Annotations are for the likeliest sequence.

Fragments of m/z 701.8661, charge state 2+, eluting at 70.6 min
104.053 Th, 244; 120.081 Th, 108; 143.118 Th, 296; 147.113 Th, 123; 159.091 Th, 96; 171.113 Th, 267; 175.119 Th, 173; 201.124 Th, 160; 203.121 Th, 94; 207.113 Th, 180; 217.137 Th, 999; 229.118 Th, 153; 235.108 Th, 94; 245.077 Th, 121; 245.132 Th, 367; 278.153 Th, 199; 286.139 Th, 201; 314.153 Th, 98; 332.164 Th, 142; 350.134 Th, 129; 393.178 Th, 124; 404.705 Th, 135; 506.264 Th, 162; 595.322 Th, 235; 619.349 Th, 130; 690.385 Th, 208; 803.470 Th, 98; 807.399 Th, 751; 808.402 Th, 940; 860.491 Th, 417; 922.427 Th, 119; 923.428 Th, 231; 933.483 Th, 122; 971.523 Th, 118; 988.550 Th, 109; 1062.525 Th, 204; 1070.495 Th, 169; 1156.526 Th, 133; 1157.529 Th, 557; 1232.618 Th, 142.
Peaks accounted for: 104.05 -> imm. M, 143.12 -> a2, 147.11 -> y1, 171.11 -> b2, 278.15 -> y2, 286.14 -> b3, 393.18 -> y3, 506.26 -> y4, 619.35 -> y5, 690.39 -> y6, 803.47 -> y7, 860.49 -> y8, 971.52 -> y9-NH3, 988.55 -> y9, 1232.62 -> y11
Possible sequences:
- VADEQGLALLDMK - very high
Modifications: none
Error: +0.2 ppm
Matched intensity: 30%
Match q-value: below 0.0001
Protein: Helicase HerA-like C-terminal domain-containing protein (Pden_1380, A1B1T7)
Protein positions: 153-165
Species: Paracoccus denitrificans
Precursor neutral mass: 1401.718 Da
Probable second peptide in the scan: MLSFDPDGYSLR, 2+, precursor 700.83. Ions: 175.12 -> y1, 245.13 -> b2, 332.16 -> b3, 595.32 -> y5, 807.40 -> y7, 922.43 -> y8, 1156.53 -> y10

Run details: This one is from Paracoccus denitrificans SD1. Sample details: material: cells. enzyme=trypsin. Mass spectrometer: Orbitrap Exploris 480. Fragmentation method: HCD.